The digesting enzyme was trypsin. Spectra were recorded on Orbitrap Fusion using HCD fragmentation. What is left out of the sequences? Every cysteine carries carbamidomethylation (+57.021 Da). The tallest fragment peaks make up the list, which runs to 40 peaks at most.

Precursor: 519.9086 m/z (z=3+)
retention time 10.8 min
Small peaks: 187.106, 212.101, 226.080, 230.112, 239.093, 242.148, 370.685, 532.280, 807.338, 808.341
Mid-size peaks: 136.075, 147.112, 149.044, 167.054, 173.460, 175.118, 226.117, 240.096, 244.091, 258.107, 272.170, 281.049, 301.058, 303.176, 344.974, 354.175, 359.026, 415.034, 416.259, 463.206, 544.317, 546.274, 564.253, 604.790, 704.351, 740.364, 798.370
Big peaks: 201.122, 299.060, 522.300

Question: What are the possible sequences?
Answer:
  EQPQQNECQIQR, 0.99

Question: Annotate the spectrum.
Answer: {"y1": 175.118, "a2": 230.112, "b2-H2O": 240.096, "b2": 258.107, "y2": 303.176, "y3": 416.259, "y4": 544.317, "y5": 704.351}